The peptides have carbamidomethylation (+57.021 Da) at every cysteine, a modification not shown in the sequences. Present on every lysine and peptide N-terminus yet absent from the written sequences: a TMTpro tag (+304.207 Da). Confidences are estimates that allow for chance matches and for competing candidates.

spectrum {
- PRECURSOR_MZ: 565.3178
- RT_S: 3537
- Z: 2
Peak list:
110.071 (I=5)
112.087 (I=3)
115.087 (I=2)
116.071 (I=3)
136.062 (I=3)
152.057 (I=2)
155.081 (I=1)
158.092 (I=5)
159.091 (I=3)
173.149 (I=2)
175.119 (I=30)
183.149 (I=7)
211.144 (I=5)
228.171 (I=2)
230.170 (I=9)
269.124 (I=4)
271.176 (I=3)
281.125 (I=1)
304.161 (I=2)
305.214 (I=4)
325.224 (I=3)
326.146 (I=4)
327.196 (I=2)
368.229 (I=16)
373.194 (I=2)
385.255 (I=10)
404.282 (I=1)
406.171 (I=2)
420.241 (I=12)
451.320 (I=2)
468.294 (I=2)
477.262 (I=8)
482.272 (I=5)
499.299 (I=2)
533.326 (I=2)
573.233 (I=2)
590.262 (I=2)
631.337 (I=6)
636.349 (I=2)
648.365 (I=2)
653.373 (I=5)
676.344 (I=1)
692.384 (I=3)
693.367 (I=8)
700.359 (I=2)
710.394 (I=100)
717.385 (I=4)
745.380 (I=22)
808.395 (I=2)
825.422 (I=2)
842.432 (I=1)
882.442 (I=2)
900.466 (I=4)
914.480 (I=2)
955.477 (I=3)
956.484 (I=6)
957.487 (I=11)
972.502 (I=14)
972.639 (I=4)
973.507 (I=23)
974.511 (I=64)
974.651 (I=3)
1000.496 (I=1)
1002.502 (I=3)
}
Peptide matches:
1. DGPGNPLR [0.99]
PTMs: only the fixed ones; Chemical formula: C42[13C]7H81N13[15N]2O15; Mass error: -0.1 ppm; Intensity explained: 57%; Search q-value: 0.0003; Protein match: Ubiquitin carboxyl-terminal hydrolase 7 (USP7, Q93009); Species: Homo sapiens; Measured neutral mass: 1128.621 Da; Residues whose order the peaks leave open: P3-G4
Peak labels: 112.087 = immonium R-NH3, 155.081 = int. GP, 158.092 = y1-NH3, 175.119 = y1, 183.149 = int. PL-CO, 211.144 = int. PL, 269.124 = int. PGN, 271.176 = y2-NH3, 305.214 = tag ion, 326.146 = int. GPGN, 368.229 = y3-NH3, 385.255 = y3, 420.241 = b1, 477.262 = b2, 482.272 = y4-NH3, 499.299 = y4, 631.337 = b4, 636.349 = y6-NH3, 653.373 = y6, 693.367 = y7-NH3, 710.394 = y7, 717.385 = a5, 745.380 = b5, 842.432 = b6

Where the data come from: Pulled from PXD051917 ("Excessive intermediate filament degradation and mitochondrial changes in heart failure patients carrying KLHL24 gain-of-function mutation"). The origin of the sample is Homo sapiens. Digestion was done with trypsin. Spectra from Orbitrap Exploris 480, fragmentation method HCD.